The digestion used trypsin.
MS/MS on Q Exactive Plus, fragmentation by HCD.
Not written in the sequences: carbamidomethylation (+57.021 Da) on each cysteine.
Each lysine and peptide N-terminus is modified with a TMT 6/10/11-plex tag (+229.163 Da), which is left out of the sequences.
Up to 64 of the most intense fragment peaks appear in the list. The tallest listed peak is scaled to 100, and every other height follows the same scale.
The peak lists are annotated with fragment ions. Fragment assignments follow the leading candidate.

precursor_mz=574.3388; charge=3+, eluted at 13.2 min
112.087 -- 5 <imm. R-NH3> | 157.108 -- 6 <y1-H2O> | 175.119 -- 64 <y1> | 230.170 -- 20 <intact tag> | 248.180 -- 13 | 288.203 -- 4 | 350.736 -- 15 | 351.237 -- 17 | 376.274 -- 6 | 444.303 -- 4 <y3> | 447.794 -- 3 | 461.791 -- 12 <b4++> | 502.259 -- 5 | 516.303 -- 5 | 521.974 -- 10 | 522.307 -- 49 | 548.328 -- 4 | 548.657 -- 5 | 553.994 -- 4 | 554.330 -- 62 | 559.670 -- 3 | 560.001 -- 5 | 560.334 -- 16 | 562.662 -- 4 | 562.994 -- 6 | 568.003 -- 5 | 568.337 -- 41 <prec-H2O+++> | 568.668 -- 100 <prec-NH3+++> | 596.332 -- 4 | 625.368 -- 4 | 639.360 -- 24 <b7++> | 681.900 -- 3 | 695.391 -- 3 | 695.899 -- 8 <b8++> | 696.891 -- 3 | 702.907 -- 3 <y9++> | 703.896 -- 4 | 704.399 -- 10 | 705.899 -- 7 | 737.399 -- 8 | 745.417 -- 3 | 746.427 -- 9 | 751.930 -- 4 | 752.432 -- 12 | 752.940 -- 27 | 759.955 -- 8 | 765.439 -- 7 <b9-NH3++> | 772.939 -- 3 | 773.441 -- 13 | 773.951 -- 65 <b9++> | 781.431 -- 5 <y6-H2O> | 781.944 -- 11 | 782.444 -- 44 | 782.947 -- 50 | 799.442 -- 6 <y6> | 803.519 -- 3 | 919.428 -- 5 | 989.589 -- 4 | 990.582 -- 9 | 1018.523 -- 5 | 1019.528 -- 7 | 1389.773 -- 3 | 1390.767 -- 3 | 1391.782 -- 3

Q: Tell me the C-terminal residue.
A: R, that is, arginine.

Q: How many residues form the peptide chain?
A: A total of 10 residues.

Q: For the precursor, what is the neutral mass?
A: Multiplying (m/z − 1.00728) by 3 gives a neutral mass of 1719.995 Da.

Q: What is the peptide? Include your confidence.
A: STFKPEELRR, high

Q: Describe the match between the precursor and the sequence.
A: Expected m/z 574.3419; deviation -5.3 ppm.